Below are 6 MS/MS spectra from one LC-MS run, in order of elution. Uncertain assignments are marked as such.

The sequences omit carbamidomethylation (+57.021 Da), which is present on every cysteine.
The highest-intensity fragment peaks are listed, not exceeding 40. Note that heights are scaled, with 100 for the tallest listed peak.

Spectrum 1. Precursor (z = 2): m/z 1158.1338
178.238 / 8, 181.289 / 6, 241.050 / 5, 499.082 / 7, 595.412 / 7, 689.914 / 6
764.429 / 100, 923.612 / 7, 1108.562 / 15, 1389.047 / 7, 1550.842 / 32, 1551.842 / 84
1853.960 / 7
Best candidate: no confident match
Measured neutral mass: 2314.253 Da

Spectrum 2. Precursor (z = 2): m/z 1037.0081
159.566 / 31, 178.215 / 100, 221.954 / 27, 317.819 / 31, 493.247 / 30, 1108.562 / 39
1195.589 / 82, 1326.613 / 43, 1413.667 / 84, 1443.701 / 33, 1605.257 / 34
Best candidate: SLSASTLSMSSGSSLGSLASSR (confidence 0.60)
Measured neutral mass: 2072.002 Da
Assignments: 1108.562 -> y12+, 1195.589 -> y13+, 1326.613 -> y14+, 1413.667 -> y15+

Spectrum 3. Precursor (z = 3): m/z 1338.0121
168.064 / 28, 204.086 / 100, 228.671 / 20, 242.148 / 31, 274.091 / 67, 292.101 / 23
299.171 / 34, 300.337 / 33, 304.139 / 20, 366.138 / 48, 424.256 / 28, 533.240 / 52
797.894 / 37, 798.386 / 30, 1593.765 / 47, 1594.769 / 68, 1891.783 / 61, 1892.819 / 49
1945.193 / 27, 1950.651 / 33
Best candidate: no reliable match
Measured neutral mass: 4011.014 Da

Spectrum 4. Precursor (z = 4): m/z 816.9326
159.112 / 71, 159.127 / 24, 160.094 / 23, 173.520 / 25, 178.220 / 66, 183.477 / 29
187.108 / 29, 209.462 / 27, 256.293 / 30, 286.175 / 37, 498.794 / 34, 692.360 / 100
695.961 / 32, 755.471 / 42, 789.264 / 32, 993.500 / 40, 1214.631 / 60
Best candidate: not identified
Measured neutral mass: 3263.701 Da

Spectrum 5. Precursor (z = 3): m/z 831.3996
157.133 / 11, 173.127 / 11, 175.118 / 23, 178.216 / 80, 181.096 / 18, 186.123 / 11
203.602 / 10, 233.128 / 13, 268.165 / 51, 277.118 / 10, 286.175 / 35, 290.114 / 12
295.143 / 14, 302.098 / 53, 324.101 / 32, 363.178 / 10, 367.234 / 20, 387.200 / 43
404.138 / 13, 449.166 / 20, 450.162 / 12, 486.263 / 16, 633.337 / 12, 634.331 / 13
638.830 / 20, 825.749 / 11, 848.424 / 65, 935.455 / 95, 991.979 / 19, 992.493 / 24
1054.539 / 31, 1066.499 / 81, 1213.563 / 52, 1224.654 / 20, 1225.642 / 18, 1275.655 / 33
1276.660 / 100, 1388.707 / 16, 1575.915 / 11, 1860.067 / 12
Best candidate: no reliable match
Measured neutral mass: 2491.177 Da

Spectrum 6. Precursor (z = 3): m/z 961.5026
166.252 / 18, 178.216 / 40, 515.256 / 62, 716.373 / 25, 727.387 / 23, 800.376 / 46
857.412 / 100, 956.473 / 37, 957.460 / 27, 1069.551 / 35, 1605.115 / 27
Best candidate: VIGEPTSLMDVFPTVVQLVGGEVPQDR (confidence 0.60)
Measured neutral mass: 2881.486 Da
Assignments: 515.256 -> y4+, 800.376 -> y7+, 857.412 -> y8+, 956.473 -> y9+, 1069.551 -> y10+

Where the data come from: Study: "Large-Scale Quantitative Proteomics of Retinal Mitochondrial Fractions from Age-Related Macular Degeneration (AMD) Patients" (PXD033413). Species of origin: Homo sapiens. The sample: material: retinal pigment epithelium, organelle-enriched fraction; clinical group: early AMD (Minnesota Grading System stage 2). Proteins were cut into peptides with trypsin. The instrument used was Orbitrap Fusion Lumos.